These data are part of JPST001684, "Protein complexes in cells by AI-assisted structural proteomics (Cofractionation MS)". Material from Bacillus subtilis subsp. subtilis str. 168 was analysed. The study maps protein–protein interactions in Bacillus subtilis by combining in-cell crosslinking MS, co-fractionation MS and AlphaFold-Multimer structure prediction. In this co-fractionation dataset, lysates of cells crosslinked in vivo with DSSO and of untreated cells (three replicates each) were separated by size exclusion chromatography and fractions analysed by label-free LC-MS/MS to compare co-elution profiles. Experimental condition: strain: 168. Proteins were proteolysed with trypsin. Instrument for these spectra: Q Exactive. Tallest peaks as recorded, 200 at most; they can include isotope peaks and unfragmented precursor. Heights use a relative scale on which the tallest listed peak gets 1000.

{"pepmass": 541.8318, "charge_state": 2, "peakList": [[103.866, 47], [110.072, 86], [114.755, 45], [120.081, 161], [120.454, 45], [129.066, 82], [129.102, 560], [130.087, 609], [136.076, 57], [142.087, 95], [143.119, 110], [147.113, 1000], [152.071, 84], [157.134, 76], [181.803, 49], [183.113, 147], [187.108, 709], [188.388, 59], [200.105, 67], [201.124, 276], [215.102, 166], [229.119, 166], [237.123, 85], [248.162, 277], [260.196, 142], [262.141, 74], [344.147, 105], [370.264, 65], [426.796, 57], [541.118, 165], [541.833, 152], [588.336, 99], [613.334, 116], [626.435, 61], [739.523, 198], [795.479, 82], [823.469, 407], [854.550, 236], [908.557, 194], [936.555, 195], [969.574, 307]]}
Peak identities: y1 147.113; y2 260.196; y5 626.435; y6 739.523; y6++ 370.264; y7 854.550; y8 969.574; b2 229.119; b3 344.147; b5 613.334; b7 823.469; b8 936.555; y1-H2O 129.102; y1-NH3 130.087; a2 201.124; a7 795.479; a8 908.557; precursor++ 541.833
Top hit: LDDIRPLIK (99%)
Molecular formula: C49H87N13O14 | Backbone bonds with an ion: 7 of 8 | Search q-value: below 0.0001 | Neutral mass: 1081.649 Da | Order not fixed by the main ion series: P6-L7